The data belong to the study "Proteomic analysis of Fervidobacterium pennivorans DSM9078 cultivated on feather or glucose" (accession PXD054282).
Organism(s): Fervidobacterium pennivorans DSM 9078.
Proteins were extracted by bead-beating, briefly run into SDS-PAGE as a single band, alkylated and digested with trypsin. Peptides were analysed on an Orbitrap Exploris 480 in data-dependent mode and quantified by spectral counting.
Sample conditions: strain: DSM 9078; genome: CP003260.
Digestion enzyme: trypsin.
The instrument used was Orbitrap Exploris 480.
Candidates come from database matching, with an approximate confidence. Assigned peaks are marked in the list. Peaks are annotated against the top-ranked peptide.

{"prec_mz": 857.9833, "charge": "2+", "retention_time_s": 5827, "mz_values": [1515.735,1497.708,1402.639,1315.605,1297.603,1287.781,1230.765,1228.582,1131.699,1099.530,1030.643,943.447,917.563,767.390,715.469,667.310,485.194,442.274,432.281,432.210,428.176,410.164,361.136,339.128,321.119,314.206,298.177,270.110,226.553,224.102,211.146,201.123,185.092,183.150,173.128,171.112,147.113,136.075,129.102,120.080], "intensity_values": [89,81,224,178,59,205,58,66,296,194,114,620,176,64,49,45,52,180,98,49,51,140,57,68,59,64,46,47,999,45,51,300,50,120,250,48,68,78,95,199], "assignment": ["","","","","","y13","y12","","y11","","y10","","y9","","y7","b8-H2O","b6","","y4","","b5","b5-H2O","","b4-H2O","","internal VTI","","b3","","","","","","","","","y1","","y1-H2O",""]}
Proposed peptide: DGPSAGVTITTALVSVVK (confidence 0.99)
Modifications: none
Chemical formula: C75H131N19O26
Calculated monoisotopic mass: 1713.9513 Da
Share of listed intensity explained: 28%
Bonds covered: 9 of 17
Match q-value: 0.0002
Protein match: Lon protease (lon, H9UA14)
Order taken from the database: D1-P3, S4-A5, A12-V14, S15-V17